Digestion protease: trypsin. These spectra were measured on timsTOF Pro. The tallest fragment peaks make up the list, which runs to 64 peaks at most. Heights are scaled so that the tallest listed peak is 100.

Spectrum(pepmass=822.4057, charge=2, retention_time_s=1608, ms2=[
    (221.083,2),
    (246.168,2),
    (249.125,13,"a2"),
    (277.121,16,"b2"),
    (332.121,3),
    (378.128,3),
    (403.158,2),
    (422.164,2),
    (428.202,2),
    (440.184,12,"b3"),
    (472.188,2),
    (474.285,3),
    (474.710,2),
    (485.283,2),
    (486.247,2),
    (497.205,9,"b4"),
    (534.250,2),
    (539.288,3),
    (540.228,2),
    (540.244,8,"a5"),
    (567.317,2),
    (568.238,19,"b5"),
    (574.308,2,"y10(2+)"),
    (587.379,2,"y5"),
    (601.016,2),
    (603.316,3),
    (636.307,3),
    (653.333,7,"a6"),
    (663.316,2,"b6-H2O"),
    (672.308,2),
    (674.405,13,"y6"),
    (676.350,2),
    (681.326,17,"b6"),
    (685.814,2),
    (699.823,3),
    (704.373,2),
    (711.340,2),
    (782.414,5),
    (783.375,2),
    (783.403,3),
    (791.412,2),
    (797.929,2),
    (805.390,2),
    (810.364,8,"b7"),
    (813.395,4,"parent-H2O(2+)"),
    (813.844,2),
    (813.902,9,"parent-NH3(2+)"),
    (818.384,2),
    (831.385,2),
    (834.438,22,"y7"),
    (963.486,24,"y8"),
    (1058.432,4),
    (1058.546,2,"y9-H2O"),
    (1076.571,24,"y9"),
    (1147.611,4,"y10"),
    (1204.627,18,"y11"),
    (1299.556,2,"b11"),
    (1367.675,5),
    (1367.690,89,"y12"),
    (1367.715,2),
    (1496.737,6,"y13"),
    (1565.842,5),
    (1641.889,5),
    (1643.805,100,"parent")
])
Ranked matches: {"FEYGALEC[+57.0215]SIEVVK": "99%"}
Modified residues: carbamidomethylation on C8 | Formula: C74H114N16O24S | Monoisotopic mass: 1642.7913 Da | Error: +3.4 ppm | Share of listed intensity explained: 82% | Cleavages seen: 10 of 13 | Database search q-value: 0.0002